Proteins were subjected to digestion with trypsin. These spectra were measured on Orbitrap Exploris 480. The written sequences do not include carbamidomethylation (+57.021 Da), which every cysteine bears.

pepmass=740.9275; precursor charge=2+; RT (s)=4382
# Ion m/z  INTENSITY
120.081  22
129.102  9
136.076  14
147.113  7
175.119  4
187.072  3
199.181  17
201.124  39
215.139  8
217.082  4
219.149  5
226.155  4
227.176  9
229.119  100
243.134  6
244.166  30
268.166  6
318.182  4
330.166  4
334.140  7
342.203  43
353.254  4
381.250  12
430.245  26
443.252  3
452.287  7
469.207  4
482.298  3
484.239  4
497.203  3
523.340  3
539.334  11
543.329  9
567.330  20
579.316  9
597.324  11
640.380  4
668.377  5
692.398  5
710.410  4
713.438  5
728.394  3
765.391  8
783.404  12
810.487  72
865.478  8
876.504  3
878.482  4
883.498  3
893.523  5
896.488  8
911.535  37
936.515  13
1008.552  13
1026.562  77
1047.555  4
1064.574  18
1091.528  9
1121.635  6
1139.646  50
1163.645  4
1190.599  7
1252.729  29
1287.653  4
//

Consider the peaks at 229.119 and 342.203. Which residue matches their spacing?
A difference of 113.084 is observed; it matches leucine or isoleucine (L/I), residue mass 113.084.

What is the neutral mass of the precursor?
The m/z less the proton mass (1.00728), all multiplied by 2, is 1479.840 Da.

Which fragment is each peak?
147.11 = y1, 244.17 = y2, 430.25 = y3, 543.33 = y4, 713.44 = y6, 810.49 = y7, 911.54 = y8, 1026.56 = y9, 1139.65 = y10, 1252.73 = y11, 229.12 = b2, 342.20 = b3, 129.10 = y1-H2O, 226.16 = y2-H2O, 893.52 = y8-H2O, 1008.55 = y9-H2O, 1121.64 = y10-H2O, 201.12 = a2, 199.18 = int. LL-CO, 215.14 = int. EL-CO, 217.08 = int. DT, 227.18 = int. LL, 243.13 = int. EL, 268.17 = int. PGL, 330.17 = int. LDT, 381.25 = int. PGLL, 443.25 = int. LLDT, 567.33 = int. PGLLW

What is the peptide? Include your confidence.
VELLDTPGLLWPK (secure, 99%)

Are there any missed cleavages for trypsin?
None present.

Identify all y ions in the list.
y1, y2, y3, y4, y6, y7, y8, y9, y10 and y11.

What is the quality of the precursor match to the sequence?
m/z calculated: 740.9241. Resulting error: +4.5 ppm.

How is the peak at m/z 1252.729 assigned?
The m/z 1252.729 peak is y11, meaning the last 11 residues (LLDTPGLLWPK), charge 1+.